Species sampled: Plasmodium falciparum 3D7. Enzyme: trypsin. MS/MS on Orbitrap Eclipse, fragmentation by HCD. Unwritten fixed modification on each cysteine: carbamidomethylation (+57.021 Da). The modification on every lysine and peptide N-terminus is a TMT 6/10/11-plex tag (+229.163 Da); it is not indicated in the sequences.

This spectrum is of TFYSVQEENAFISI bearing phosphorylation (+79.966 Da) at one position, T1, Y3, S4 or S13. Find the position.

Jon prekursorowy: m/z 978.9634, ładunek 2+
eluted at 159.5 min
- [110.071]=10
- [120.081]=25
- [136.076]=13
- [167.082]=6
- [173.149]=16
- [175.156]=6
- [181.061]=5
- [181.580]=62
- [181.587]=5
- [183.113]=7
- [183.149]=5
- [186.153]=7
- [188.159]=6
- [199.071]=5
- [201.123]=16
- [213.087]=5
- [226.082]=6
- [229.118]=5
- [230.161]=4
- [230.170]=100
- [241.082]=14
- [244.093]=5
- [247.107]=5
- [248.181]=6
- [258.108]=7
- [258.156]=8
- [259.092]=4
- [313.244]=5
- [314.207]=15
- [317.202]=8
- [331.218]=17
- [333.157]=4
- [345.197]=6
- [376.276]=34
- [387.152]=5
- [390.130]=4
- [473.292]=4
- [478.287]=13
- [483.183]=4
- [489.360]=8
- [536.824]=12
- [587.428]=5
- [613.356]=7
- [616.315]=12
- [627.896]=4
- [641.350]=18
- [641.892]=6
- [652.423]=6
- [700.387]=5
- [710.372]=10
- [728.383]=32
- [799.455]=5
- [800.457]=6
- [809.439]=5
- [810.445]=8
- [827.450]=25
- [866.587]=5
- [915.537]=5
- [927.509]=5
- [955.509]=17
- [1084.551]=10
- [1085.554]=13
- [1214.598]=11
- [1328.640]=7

Answer: S13 (TFYSVQEENAFIS(+79.97)I). Localization to S13 is in line with b4 at 728.383, b5 at 827.450 and b6 at 955.509; localization to S4 is not. The ions b3 at 641.350, b4 at 728.383 and b5 at 827.450 fit S13 and not Y3. Supporting ion data: b3 at 641.350, b4 at 728.383 and b5 at 827.450. Fit: S13, not T1.

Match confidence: very high
Fragment ions:
immonium F 120.08
immonium Y 136.08
y2-H3PO4 201.12
whole tag 230.17
y3-H3PO4 314.21
b1 331.22
internal-NAF 333.16
internal-QEE 387.15
b2 478.29
a3 613.36
b3 641.35
a4 700.39
b4-H2O 710.37
b4 728.38
a5 799.46
b5-H2O 809.44
b5 827.45
a6 927.51
b6 955.51
b7 1084.55
b7 isotope 1085.55